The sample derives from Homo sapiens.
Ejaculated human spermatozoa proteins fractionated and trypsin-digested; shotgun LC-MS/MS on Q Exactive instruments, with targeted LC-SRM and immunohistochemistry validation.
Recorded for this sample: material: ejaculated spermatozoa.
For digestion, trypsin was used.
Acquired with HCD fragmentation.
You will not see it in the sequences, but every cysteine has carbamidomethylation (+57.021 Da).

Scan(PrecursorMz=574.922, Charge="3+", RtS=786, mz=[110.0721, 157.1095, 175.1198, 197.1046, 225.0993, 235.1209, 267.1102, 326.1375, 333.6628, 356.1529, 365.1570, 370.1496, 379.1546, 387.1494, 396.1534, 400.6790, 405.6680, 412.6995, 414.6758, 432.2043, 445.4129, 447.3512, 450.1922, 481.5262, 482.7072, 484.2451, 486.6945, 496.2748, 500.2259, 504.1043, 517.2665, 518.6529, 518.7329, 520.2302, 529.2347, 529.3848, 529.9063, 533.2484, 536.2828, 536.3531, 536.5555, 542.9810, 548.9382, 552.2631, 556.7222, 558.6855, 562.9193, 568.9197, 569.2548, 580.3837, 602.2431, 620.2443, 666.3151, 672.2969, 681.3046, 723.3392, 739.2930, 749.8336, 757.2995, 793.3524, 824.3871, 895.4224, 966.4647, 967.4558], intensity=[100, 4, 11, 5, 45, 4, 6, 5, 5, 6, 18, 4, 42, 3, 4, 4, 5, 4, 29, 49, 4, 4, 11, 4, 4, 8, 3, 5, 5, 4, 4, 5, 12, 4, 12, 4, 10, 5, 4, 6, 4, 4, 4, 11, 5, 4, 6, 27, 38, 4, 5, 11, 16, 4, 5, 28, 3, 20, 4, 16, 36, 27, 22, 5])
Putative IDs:
- HSHEEHAATGPHPCR (prob. 99%)
PTMs: only the fixed ones | Calculated mass: 1721.7441 Da | Bonds covered: 11 of 14 | Taxon: Homo sapiens | Observed mass: 1721.744 Da
Marked peaks: y1 at 175.1198 | y3 at 432.2043 | y5 at 666.3151 | y5^2+ at 333.6628 | y6 at 723.3392 | y7 at 824.3871 | y7^2+ at 412.6995 | y8 at 895.4224 | y9 at 966.4647 | y10^2+ at 552.2631 | y12^2+ at 681.3046 | y13^2+ at 749.8336 | y13^3+ at 500.2259 | y14^2+ at 793.3524 | b2 at 225.0993 | b5 at 620.2443 | b6 at 757.2995 | b6^2+ at 379.1546 | b7^2+ at 414.6758 | b8^2+ at 450.1922 | b10^2+ at 529.2347 | y1-18 at 157.1095 | y12-18^2+ at 672.2969 | b6-18 at 739.2930 | b6-18^2+ at 370.1496 | b7-18^2+ at 405.6680 | a2 at 197.1046 | p-18^3+ at 568.9197 | internal PH at 235.1209 | internal HE at 267.1102 | internal HEE at 396.1534 | immonium H at 110.0721 | p-18^3+ 13C at 569.2548